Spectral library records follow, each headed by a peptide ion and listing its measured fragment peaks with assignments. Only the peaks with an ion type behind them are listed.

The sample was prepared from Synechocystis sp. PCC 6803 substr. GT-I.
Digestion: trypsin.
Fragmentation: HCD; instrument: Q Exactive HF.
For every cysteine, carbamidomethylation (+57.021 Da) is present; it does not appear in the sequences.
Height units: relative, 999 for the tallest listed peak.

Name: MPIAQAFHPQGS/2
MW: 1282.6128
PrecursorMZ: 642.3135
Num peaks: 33
101.071 30 imm Q
104.053 705 imm M
110.072 52 imm H
201.106 457 a2
229.101 334 b2
282.182 273 int. PIA
291.130 37 y3
324.175 63 b3-H2O
342.185 641 b3
356.172 133 int. AFH
370.174 36 y4-H2O
371.156 71 y4-NH3
388.183 930 y4
410.240 60 int. PIAQ
413.222 155 b4
481.279 67 int. PIAQA
484.232 66 int. QAFH
507.231 65 y5-H2O
525.241 229 y5
568.280 65 y11-NH3^2
576.795 426 y11^2
612.318 56 b6
628.347 50 int. PIAQAF
672.311 133 y6
743.346 236 y7
853.398 133 y8-H2O
854.380 264 y8-NH3
868.448 42 a8
871.406 276 y8
896.443 162 b8
942.443 999 y9
1055.527 401 y10
1152.575 256 y11
Chance of being right: 99%

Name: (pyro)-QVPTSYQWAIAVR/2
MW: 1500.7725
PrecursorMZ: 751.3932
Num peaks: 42
136.076 120 imm Y
159.092 46 imm W
171.113 456 int. AV
175.119 608 y1
181.097 151 int. PT-H2O
183.113 107 a2
199.108 574 int. PT
223.108 33 int. SY-CO
251.103 33 int. SY
257.161 41 y2-NH3
268.129 410 int. PTS-H2O
274.188 232 y2
286.140 150 int. PTS
292.129 36 int. YQ
308.160 100 b3
328.198 31 y3-NH3
345.224 926 y3
379.162 36 int. SYQ
391.198 93 b4-H2O
409.209 146 b4
449.203 75 int. PTSY
458.309 339 y4
478.231 278 b5-H2O
496.240 77 b5
529.346 603 y5
538.289 34 y9-H2O^2
538.789 38 y9-H2O^2+i
577.262 307 int. PTSYQ
637.831 77 y11-NH3^2
641.293 148 b6-H2O
646.344 490 y11^2
715.426 948 y6
763.341 43 int. PTSYQW
787.363 46 b7
826.461 96 y7-NH3
843.483 999 y7
973.441 153 b8
1006.547 699 y8
1075.560 98 y9-H2O
1093.579 786 y9
1194.627 327 y10
1291.680 41 y11
Chance of being right: 99%

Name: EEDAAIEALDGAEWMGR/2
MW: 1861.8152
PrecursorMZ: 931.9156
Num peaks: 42
175.119 70 y1
185.128 44 int. AI
187.071 49 int. DA
201.087 54 int. EA
231.097 60 a2
232.141 150 y2
241.082 113 b2-H2O
243.134 56 int. IE
258.109 132 int. DAA
259.093 81 b2
298.104 59 int. EDA-H2O
314.170 68 int. AIE
316.113 46 int. EDA
356.109 321 b3-H2O
363.182 93 y3
371.192 49 int. DAAI
374.119 150 b3
387.151 120 int. EDAA
427.146 375 b4-H2O
445.156 107 b4
488.200 78 a5
498.183 313 b5-H2O
516.194 339 b5
549.260 180 y4
611.268 66 b6-H2O
629.277 109 b6
678.304 105 y5
740.309 21 b7-H2O
749.339 58 y6
758.323 58 b7
806.361 573 y7
829.355 74 b8
921.388 483 y8
1034.473 430 y9
1105.510 644 y10
1216.539 128 y11-H2O
1234.552 999 y11
1347.637 491 y12
1418.672 203 y13
1489.711 35 y14
1490.712 44 y14+i
1604.727 52 y15
Chance of being right: 99%

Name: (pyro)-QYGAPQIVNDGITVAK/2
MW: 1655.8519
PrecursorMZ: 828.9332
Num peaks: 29
147.113 100 y1
200.139 32 y2-H2O
201.123 65 y2-NH3
218.150 214 y2
226.119 999 int. GAP
275.103 225 b2
304.129 105 a3
314.117 595 b3-H2O
317.218 94 y3
332.124 246 b3
339.203 342 int. PQI
341.218 82 int. QIV
375.167 100 a4
403.162 149 b4
418.266 212 y4
438.271 172 int. PQIV
588.371 169 y6
619.343 209 y12-NH3^2
627.857 772 y12^2
628.273 96 b6
667.340 67 int. PQIVND
703.400 104 y7
741.357 112 b7
817.442 409 y8
916.510 607 y9
1029.595 543 y10
1140.629 54 y11-NH3
1157.650 60 y11
1254.707 349 y12
Chance of being right: 99%

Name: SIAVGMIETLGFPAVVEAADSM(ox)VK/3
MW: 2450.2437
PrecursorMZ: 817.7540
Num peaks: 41
169.097 527 int. PA
171.113 111 int. AV
173.129 621 a2
201.123 579 b2
229.118 221 int. VE
268.166 479 int. PAV
272.160 750 b3
343.234 110 a4
367.234 189 int. PAVV
371.228 207 b4
393.215 132 y3
410.239 179 b5-H2O
428.251 91 b5
480.249 383 y4
496.278 148 int. PAVVE
541.282 210 b6-H2O
559.295 167 b6
595.276 388 y5
602.315 237 y6-CH4SO
616.814 366 y12^2
654.365 98 b7-H2O
666.312 565 y6
673.349 343 y7-CH4SO
737.349 845 y7
801.416 105 b8
802.396 287 y8-CH4SO
848.380 179 y8-H2O
866.390 999 y8
884.452 134 b9-H2O
901.463 358 y9-CH4SO
965.462 970 y9
997.539 122 b10-H2O
1054.560 129 b11-H2O
1064.530 362 y10
1072.571 152 b11
1135.570 220 y11
1168.620 318 y12-CH4SO
1201.631 140 b12-H2O
1219.640 169 b12
1232.620 914 y12
1436.716 187 y14
Chance of being right: 99%

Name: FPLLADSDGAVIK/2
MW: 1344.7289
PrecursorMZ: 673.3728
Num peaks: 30
120.081 395 imm F
129.102 196 y1-H2O
130.086 194 y1-NH3
147.113 389 y1
157.134 57 int. LA-CO
183.149 451 int. PL-CO
185.129 64 int. LA
199.181 184 int. LL-CO
211.144 590 int. PL
217.134 598 a2
227.176 104 int. LL
245.129 723 b2
260.197 267 y2
324.228 302 int. PLL
358.212 433 b3
359.264 103 y3
395.265 103 int. PLLA
443.302 196 a4
471.297 166 b4
487.325 245 y5
542.336 65 b5
599.837 382 y12^2
689.382 192 y7
804.409 364 y8
875.448 999 y9
987.469 91 b10
988.533 824 y10
1086.543 116 b11
1101.618 457 y11
1198.665 57 y12
Chance of being right: 99%